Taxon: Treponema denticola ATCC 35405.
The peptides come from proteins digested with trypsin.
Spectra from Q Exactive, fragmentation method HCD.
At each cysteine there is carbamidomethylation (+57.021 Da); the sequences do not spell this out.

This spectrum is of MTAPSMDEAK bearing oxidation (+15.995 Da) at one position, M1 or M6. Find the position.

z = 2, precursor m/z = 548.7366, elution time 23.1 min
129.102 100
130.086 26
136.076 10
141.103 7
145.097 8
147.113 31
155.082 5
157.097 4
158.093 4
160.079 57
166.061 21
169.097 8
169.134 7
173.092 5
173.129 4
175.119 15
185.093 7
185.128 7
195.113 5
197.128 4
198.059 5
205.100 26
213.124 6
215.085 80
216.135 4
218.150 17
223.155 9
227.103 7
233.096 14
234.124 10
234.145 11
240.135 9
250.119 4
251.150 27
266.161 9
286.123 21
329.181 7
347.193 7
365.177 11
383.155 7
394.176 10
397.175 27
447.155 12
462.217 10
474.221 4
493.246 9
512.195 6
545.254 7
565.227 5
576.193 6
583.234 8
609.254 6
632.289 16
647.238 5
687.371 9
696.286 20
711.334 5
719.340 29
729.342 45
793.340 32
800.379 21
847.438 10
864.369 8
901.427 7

Agreement with y7++ at 397.175, y6 at 696.286 and y7 at 793.340 is found for M6 but not for M1. The peptide is MTAPSM[Oxidation]DEAK; the site is M6.

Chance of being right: 0.99
Fragment annotation: 129.102: y1-H2O; 130.086: y1-NH3; 147.113: y1; 205.100: a2; 215.085: b2-H2O; 218.150: y2; 233.096: b2; 286.123: b3-H2O; 329.181: y3-H2O; 347.193: y3; 365.177: y7-CH4SO++; 397.175: y7++; 447.155: int PSM[Oxidation]D; 462.217: y4; 545.254: y5-CH4SO; 576.193: int PSM[Oxidation]DE; 609.254: y5; 632.289: y6-CH4SO; 647.238: int PSM[Oxidation]DEA; 696.286: y6; 729.342: y7-CH4SO; 793.340: y7; 800.379: y8-CH4SO; 864.369: y8; 901.427: y9-CH4SO